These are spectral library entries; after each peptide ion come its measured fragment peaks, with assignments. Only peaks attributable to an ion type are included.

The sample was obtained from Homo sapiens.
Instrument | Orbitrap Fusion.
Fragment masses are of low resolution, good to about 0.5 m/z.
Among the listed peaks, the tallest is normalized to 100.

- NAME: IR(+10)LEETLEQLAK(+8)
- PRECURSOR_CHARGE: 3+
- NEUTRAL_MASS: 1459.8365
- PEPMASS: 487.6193
# m/z	height	annotation
137.09	67	y1-H2O
155.05	60	y1
197.08	12	b3²⁺
226.11	65	y2
263.09	38	b2-NH3
280.16	37	b2
326.19	18	b5²⁺
339.18	35	y3
393.24	16	b3
450.24	42	y4-NH3 or y11³⁺
467.30	28	y4
494.28	31	a4
522.33	88	b4
523.30	21	b4 13C
578.31	39	y5-H2O
579.23	14	y5-H2O 13C
596.32	86	y5
597.35	27	y5 13C
651.33	100	b5
652.36	34	b5 13C
709.42	52	y6
710.43	19	y6 13C
734.38	79	b6-H2O
735.37	26	b6-H2O 13C
752.37	75	b6
753.44	22	b6 13C
END
Est. probability: 99%

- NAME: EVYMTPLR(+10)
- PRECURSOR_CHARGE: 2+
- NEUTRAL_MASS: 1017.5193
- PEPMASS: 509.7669
# m/z	height	annotation
102.02	7	a1
104.05	12	Imm-M
136.07	100	Imm-Y
185.12	27	y1
201.12	76	a2
211.11	15	b2-H2O
229.12	18	b2
280.13	4	y2-H2O
374.12	13	b3-H2O
377.21	21	y3-H2O
395.25	50	y3
396.16	11	y3 13C
496.31	60	y4
497.34	11	y4 13C
609.35	13	y5-H2O
627.33	53	y5
628.29	13	y5 13C
772.33	7	y6-H2O
790.43	69	y6
791.40	31	y6 13C
END
Est. probability: 99%

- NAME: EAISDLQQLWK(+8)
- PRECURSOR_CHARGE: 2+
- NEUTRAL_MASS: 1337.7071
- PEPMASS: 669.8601
# m/z	height	annotation
137.13	56	y1-H2O
155.09	50	y1
159.05	12	Imm-W
173.07	57	a2
183.11	47	b2-H2O
201.10	100	b2
296.15	27	b3-H2O
341.19	51	y2
383.16	10	b4-H2O
454.28	35	y3
455.31	12	y3 13C
498.19	11	b5-H2O
565.33	17	y4-NH3
582.37	24	y4
693.34	17	y5-NH3
710.39	21	y5
823.48	37	y6
824.41	17	y6 13C
938.43	39	y7
939.45	22	y7 13C
1025.50	89	y8
1026.48	48	y8 13C
1138.57	16	y9
1139.58	14	y9 13C
END
Est. probability: 99%

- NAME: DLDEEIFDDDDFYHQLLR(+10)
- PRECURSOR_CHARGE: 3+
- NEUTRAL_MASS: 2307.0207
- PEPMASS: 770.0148
# m/z	height	annotation
185.19	34	y1
201.10	100	a2
229.07	32	b2
298.14	15	y2
344.11	22	b3
411.24	24	y3
493.96	10	y7²⁺
539.34	29	y4
609.13	20	y9²⁺
666.40	11	y10²⁺
676.40	48	y5
677.44	11	y5 13C
723.82	28	y11²⁺
797.52	41	y12²⁺
834.37	14	a7
839.48	31	y6
840.41	15	y6 13C
949.51	16	b15²⁺
986.49	30	y7
987.47	14	y7 13C
1101.55	11	y8
1216.50	12	y9
1331.57	12	y10
1446.54	29	y11
1447.55	20	y11 13C
1593.58	21	y12
1594.57	22	y12 13C
END
Est. probability: 99%

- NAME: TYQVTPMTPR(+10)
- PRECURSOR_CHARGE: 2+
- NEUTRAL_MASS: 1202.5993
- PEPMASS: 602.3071
# m/z	height	annotation
136.06	25	Imm-Y
185.07	12	y1
237.05	100	a2
264.11	9	y2-H2O
265.10	15	b2
282.14	17	y2
306.19	15	y5²⁺
375.07	4	b3-H2O
383.23	10	y3
393.13	18	b3
394.20	5	b3 13C
461.33	15	y8-H2O²⁺
514.25	5	y4
611.27	64	y5
612.21	15	y5 13C
694.28	5	y6-H2O
712.34	54	y6
713.32	14	y6 13C
811.39	51	y7
812.41	19	y7 13C
921.46	7	y8-H2O
922.40	13	b8
923.44	5	b8 13C
939.44	40	y8
940.43	21	y8 13C
END
Est. probability: 99%